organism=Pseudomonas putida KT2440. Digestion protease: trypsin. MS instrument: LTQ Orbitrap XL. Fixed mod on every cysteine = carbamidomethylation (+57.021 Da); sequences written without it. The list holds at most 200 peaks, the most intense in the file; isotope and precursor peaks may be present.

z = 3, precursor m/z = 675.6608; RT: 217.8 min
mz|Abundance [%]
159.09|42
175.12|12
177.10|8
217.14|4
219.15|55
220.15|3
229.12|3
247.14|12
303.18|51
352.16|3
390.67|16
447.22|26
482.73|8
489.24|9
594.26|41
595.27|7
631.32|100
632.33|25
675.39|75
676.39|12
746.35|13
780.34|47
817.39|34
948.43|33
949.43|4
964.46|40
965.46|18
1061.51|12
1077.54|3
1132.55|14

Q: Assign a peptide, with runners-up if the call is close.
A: HADAAQWLAIMADPEVMR
Posterior probability: 99%
Not ruled out: none in contention

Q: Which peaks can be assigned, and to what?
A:
* 159.09 = W immonium
* 175.12 = y1
* 229.12 = int(EV)
* 390.67 = b7²⁺
* 447.22 = b8²⁺
* 482.73 = b9²⁺
* 594.26 = b6
* 595.27 = b6 iso1
* 631.32 = y5
* 632.33 = y5 iso1
* 746.35 = y6
* 780.34 = b7
* 817.39 = y7
* 948.43 = y8
* 949.43 = y8 iso1
* 964.46 = b9
* 965.46 = b9 iso1
* 1061.51 = y9
* 1077.54 = b10
* 1132.55 = y10

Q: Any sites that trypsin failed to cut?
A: Missed cleavages: none.

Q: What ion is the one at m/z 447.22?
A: The m/z 447.22 peak is b8²⁺, meaning the first 8 residues (HADAAQWL), charge 2+.

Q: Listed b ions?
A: b6, b7, b8, b9 and b10.

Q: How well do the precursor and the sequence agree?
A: Calculated m/z 675.6609 implies an error of -0.1 ppm.